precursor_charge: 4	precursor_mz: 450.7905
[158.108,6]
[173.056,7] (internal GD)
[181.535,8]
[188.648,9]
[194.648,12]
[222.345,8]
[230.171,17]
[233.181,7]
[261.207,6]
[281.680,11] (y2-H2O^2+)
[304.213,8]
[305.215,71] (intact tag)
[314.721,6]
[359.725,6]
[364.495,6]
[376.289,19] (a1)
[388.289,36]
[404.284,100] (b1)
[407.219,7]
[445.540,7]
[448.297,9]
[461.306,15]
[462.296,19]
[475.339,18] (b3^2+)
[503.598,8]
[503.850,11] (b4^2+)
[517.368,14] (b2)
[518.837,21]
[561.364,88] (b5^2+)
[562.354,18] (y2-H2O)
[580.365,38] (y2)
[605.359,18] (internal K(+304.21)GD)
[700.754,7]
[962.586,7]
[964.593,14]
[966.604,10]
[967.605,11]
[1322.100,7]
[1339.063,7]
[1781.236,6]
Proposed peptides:
1) (+304.21)-VLK(+304.21)GDVEK(+304.21) | 0.99
Modifications: a TMTpro tag on the N-terminus, a TMTpro tag on K3 and a TMTpro tag on K8; Calculated mass: 1799.1338 Da; Mass error: -0.5 ppm; Bonds covered: 6 of 7; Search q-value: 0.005; Precursor neutral mass: 1799.133 Da

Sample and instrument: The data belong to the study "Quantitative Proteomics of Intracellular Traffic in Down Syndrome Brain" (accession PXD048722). The material is from Mus musculus. Recorded for this sample: strain: Ts65Dn x B6C3F1 offspring; material: cerebral cortex synaptic fraction; extract: Triton-insoluble synaptic fraction. Peptides were generated by digestion with trypsin. Measurements were performed with Orbitrap Fusion as the instrument.